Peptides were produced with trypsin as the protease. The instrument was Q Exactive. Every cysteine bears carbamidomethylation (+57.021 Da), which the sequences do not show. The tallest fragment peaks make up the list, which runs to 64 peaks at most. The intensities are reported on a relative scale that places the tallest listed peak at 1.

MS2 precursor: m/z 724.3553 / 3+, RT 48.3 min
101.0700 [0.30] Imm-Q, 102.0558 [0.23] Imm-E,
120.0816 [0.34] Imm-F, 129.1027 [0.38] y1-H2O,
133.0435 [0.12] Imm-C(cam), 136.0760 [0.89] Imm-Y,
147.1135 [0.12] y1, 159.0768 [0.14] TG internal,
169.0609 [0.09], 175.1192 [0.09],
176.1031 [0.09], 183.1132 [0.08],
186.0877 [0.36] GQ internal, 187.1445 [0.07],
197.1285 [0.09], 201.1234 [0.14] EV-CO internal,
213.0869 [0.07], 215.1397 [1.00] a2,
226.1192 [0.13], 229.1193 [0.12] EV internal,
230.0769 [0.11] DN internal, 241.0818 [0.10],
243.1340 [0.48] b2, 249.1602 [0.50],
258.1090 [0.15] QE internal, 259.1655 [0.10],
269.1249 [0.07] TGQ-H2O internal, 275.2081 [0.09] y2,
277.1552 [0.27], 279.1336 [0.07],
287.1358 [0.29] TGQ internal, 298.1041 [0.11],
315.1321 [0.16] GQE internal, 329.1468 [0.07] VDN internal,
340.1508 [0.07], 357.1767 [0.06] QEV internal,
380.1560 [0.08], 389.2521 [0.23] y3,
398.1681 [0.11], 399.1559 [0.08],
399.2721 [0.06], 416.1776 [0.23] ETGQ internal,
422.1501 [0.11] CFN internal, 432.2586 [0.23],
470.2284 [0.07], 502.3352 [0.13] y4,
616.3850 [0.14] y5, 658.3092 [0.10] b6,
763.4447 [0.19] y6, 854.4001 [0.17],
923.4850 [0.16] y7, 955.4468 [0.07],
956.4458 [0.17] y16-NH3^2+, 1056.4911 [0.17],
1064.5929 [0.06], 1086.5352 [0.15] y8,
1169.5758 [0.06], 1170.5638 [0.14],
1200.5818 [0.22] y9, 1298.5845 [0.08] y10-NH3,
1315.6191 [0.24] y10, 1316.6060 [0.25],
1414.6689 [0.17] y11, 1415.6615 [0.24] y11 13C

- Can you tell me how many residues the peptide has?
  18 residues in total.

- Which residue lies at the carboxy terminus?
  That is lysine (K).

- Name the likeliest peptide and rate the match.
  IETGQEVVDNYCFNLNKK (confidence 99%)
Probably mixed in: IYLTTGYSDGLSR/2 at m/z 723.37, with 175.1192 = y1 | 277.1552 = b2 | 432.2586 = y4 | 854.4001 = y8 | 955.4468 = y9 | 1056.4911 = y10 | 1169.5758 = y11